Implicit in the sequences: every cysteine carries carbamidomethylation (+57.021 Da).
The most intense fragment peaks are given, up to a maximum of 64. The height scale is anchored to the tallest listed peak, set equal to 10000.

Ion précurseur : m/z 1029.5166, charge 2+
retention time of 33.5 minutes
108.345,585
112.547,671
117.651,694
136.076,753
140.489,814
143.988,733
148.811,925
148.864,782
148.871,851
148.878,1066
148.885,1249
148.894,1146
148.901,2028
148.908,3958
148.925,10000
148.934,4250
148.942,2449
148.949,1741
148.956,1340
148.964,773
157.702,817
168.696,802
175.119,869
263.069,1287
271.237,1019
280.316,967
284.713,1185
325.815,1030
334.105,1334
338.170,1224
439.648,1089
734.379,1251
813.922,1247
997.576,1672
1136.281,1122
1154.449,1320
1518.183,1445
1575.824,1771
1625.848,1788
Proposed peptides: {"DM[+15.9949]AVEAGNGVTPQQLVEKR": "very likely, 90%"}
Chemical formula: C85H144N26O31S
Monoisotopic mass: 2057.0212 Da
Bond coverage: 5 of 18
Order taken from the database: D1-M2, E5-T11, P12-K18
Peak labels:
175.119  y1
263.069  b2
334.105  b3
997.576  y8
1625.848  y15

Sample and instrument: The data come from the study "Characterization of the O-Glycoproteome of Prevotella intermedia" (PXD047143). Organism: Prevotella intermedia ATCC 25611 = DSM 20706. Recorded for this sample: strain: ATCC 25611. Proteins were cut into peptides with trypsin. Recorded on Orbitrap Fusion Lumos.